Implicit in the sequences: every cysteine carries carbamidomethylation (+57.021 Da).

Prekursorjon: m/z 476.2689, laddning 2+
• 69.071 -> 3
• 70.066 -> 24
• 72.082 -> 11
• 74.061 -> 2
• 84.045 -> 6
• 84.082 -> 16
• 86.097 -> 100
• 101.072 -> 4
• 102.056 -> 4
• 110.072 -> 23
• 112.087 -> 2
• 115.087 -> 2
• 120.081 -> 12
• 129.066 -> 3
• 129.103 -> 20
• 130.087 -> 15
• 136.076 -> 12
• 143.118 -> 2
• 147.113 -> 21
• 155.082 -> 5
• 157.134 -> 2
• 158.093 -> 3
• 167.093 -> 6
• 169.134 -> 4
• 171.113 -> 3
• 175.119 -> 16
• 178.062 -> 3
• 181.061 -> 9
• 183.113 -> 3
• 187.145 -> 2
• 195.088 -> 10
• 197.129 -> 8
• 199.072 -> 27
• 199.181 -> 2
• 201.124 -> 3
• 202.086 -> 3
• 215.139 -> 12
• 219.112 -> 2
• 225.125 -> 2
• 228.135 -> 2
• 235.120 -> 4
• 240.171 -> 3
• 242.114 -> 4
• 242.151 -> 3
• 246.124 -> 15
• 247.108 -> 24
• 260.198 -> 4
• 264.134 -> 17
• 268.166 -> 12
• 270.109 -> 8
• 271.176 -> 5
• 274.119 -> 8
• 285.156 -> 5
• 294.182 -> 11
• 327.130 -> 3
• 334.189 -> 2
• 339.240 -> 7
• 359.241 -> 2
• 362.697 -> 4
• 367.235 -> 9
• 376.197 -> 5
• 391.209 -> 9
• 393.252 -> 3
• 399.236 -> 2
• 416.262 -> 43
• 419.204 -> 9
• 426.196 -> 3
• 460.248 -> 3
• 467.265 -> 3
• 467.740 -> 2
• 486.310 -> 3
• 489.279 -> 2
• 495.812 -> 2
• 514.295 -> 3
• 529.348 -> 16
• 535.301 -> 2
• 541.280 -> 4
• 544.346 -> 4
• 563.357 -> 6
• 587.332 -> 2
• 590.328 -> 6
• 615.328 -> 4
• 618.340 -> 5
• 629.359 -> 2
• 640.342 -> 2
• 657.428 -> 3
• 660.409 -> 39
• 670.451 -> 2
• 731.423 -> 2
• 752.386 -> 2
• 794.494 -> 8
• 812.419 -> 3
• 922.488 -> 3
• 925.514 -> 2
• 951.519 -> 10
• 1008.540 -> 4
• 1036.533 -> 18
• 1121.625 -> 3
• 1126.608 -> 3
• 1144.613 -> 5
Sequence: QYPGLVFK
Confidence: 95%
PTMs: none | Theoretical neutral mass: 950.5226 Da | Share of listed intensity explained: 44% | Cleavages seen: 5 of 7 | Protein: Porphobilinogen deaminase (SMACR_07975, A0A8S8ZMP3) | Protein positions: 148-155 | Taxon: Sordaria macrospora | Order taken from the database: Q1-Y2, G4-L5
Peak labels: immonium P 70.066, immonium V 72.082, immonium Q-NH3 84.045, immonium K-NH3 84.082, immonium L/I 86.097, a1 101.072, immonium F 120.081, y1-H2O 129.103, y1-NH3 130.087, immonium Y 136.076, y1 147.113, a2 264.134, internal PGL 268.166, b2-H2O 274.119, y2 294.182, internal PGLV 367.235, y3 393.252, precursor-H2O 2+ 467.265, b5-H2O 541.280, y5 563.357, b6-H2O 640.342, y6 660.409

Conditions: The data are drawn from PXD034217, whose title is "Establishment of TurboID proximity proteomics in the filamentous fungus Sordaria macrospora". Origin (species): Sordaria macrospora. Sample details: material: mycelium; medium: Sordaria Westergaard's medium with 50 nM biotin and 40 mg/L arginine; time: 4 days growth; treatment: biotin boost 10 µM, 30 min; extract: biotin affinity purification (Strep-Tactin). Protease used: trypsin. The peptides were measured on Q Exactive HF. Where isotope peaks gave a fragment's charge, it was converted to its singly charged m/z.